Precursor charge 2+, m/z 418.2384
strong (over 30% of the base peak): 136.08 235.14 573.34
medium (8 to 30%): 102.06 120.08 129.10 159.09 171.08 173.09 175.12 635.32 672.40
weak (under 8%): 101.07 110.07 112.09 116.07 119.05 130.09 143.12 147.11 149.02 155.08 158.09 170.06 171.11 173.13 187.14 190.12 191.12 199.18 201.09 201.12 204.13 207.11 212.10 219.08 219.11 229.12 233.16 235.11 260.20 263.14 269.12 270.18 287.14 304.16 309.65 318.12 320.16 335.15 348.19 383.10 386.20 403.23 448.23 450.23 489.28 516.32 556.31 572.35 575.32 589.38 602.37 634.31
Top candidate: YVGLVER [99%]
Mods: none; Formula: C38H62N10O11; Backbone bonds with an ion: 6 of 6; Protein's organism: Chlamydomonas reinhardtii; Observed mass: 834.462 Da; Order not fixed by the main ion series: none
Peaks accounted for: imm E = 102.06, imm R-NH3 = 112.09, imm Y = 136.08, internal GL-CO = 143.12, y1-NH3 = 158.09, internal GL = 171.11, y1 = 175.12, internal VE-CO = 201.12, internal VE = 229.12, a2 = 235.14, b2 = 263.14, internal VGL = 270.18, y2-NH3 = 287.14, y2 = 304.16, b3 = 320.16, y3-NH3 = 386.20, y3 = 403.23, y4 = 516.32, y5-NH3 = 556.31, y5 = 573.34, y6 = 672.40

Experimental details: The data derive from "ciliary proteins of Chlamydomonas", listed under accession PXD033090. Source species: Chlamydomonas reinhardtii. Recorded for this sample: strain: 21gr (CC-1690, mt+); genotype: wild type; material: cilia. Protein cleavage by trypsin. Tandem mass spectra were obtained on Q Exactive HF by means of HCD fragmentation.